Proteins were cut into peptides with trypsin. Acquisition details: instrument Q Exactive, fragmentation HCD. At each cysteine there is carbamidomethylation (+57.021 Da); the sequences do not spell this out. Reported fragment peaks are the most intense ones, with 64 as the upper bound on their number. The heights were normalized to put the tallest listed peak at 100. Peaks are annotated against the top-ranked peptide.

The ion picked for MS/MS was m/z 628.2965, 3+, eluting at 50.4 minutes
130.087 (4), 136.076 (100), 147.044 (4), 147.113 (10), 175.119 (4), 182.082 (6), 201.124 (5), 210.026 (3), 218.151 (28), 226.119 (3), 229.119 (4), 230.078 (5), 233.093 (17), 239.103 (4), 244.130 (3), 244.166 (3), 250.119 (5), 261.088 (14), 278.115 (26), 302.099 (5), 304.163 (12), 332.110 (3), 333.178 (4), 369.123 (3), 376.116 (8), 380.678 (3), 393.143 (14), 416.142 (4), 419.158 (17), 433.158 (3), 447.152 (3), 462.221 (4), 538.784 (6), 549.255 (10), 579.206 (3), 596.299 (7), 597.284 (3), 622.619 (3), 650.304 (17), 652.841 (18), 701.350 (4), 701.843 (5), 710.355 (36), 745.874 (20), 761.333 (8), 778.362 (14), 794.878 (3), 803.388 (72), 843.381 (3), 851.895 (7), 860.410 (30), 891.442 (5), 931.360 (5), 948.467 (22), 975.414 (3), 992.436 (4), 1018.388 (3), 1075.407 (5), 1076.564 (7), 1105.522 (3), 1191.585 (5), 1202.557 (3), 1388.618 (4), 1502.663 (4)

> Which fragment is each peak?
130.087 is y1-17, 136.076 is imm Y, 147.113 is y1, 201.124 is y2-17, 218.151 is y2, 229.119 is int. DL, 230.078 is int. ND, 244.130 is int. DK, 250.119 is a2, 261.088 is b2-17, 278.115 is b2, 302.099 is int. DAD, 332.110 is int. SED, 333.178 is y3, 376.116 is b3-17, 380.678 is y7-18^2, 393.143 is b3, 416.142 is int. NDAD, 433.158 is int. TSED, 447.152 is b4-17, 462.221 is y4, 538.784 is y10^2, 549.255 is y5, 579.206 is b5, 596.299 is y11^2, 622.619 is parent-17^3, 650.304 is y6, 652.841 is y12^2, 701.350 is y13-18^2, 701.843 is y13-17^2, 710.355 is y13^2, 745.874 is y14^2, 761.333 is y7-17, 778.362 is y7, 794.878 is y15-17^2, 803.388 is y15^2, 851.895 is y16-17^2, 860.410 is y16^2, 891.442 is y8, 948.467 is y9, 975.414 is b9-17, 992.436 is b9, 1076.564 is y10, 1105.522 is b10, 1191.585 is y11

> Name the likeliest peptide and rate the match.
{"YNDADLDKGIQTSEDAK": 0.99}

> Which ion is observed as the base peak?
Peak m/z 136.076 -> imm Y: the immonium ion of tyrosine.